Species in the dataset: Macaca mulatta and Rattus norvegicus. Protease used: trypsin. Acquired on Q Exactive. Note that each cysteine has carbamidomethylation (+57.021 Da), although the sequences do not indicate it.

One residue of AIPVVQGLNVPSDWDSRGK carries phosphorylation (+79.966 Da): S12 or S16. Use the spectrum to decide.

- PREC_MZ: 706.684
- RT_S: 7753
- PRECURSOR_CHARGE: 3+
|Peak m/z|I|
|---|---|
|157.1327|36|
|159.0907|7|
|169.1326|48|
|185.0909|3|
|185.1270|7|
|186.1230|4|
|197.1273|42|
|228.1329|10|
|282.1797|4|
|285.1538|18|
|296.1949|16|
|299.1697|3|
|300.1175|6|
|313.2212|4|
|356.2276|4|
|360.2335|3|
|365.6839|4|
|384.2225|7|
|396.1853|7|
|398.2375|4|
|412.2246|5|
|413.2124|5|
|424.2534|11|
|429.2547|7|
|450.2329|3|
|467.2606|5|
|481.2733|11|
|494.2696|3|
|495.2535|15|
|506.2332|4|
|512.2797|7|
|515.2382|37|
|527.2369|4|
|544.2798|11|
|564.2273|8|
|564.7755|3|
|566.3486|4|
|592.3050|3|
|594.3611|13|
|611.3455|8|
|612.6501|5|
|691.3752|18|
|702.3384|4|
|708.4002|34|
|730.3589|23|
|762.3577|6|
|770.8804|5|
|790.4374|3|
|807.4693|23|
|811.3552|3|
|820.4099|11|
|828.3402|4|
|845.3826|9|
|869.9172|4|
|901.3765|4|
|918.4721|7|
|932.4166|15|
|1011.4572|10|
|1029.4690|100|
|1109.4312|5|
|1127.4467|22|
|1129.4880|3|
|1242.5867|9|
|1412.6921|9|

The modification must be on S16, not on S12, to fit y4+ at 527.2369 and y6+ at 828.3402. S16 carries the modification: AIPVVQGLNVPSDWDS(+79.97)RGK.

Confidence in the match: 99%
Ions assigned:
157.1327: a2+
159.0907: Imm-W
169.1326: int PV-CO
185.0909: int PS
185.1270: b2+
186.1230: y2-H2O+
197.1273: int PV
228.1329: int VQ
282.1797: b3+
285.1538: int VQG
296.1949: int PVV
299.1697: int QGL
300.1175: int PSD
360.2335: y3+
365.6839: y6-H3PO4++
384.2225: int VVQG
398.2375: int VQGL
413.2124: int QGLN
424.2534: int PVVQ
429.2547: y4-H3PO4+
481.2733: int PVVQG
515.2382: y9-H3PO4++
527.2369: y4+
544.2798: y5-H3PO4+
564.2273: y9++
564.7755: y10-H3PO4++
594.3611: int PVVQGL
730.3589: y6-H3PO4+
770.8804: y14-H3PO4++
811.3552: y14-NH3++
820.4099: y15-H3PO4++
828.3402: y6+
845.3826: y7-H3PO4+
918.4721: y17-H3PO4++
932.4166: y8-H3PO4+
1029.4690: y9-H3PO4+
1109.4312: y9-H2O+
1127.4467: y9+
1242.5867: y11-H3PO4+
1412.6921: y13-H3PO4+